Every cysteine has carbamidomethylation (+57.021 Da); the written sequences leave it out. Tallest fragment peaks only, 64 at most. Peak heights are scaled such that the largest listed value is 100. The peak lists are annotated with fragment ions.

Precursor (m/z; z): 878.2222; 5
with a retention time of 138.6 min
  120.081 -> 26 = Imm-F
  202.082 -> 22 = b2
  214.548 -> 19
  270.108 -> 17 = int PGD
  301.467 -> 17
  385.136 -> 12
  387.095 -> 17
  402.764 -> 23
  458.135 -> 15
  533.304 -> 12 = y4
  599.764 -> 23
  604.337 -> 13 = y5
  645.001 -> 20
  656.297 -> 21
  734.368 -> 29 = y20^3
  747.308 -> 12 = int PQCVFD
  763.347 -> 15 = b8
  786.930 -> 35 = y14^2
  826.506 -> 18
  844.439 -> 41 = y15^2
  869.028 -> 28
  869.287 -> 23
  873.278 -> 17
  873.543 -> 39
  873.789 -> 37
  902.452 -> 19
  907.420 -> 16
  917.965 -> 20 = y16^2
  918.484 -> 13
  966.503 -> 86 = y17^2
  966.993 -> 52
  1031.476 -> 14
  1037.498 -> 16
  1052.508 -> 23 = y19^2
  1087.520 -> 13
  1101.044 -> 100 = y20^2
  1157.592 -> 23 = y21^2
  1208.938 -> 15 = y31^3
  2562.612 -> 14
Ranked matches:
#1 SNTGGQAFPQCVFDHWQILPGDPFDNTSRPSQVVAETRK (prob. 90%)
PTMs: only the fixed ones
Calculated monoisotopic mass: 4386.0876 Da
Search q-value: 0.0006
Order taken from the database: S1-N2, T3-F8, P9-I18, G21-D22, N26-V34, E36-K39

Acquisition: This one is from Sus scrofa domesticus. The digestion used trypsin. Spectra were recorded on Q Exactive HF using HCD fragmentation.